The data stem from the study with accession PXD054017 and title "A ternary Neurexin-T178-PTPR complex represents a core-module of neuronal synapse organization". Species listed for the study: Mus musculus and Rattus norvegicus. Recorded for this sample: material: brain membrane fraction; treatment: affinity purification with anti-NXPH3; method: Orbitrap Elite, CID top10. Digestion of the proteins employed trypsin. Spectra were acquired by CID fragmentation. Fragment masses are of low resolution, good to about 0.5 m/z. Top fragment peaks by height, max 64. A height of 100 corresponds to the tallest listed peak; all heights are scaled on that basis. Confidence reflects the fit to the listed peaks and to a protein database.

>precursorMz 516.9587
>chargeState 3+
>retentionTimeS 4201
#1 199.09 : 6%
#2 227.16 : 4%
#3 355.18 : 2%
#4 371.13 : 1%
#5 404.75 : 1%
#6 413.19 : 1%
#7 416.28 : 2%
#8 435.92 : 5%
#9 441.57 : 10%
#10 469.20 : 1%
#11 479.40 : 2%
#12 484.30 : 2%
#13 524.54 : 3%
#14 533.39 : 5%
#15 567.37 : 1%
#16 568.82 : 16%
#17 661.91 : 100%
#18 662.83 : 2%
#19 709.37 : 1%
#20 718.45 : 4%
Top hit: LLWAQEVGHVLAGR
Confidence: 0.99
Mods: none; Precursor error: -1.9 ppm; Share of listed intensity explained: 89%; Bonds covered: 6 of 13; Neutral mass: 1547.854 Da
Fragment matches: 199.09 -> a2; 227.16 -> b2; 355.18 -> y7++; 416.28 -> y4; 441.57 -> y12+++; 484.30 -> b4; 533.39 -> y10++; 568.82 -> y11++; 661.91 -> y12++; 709.37 -> y7; 718.45 -> y13++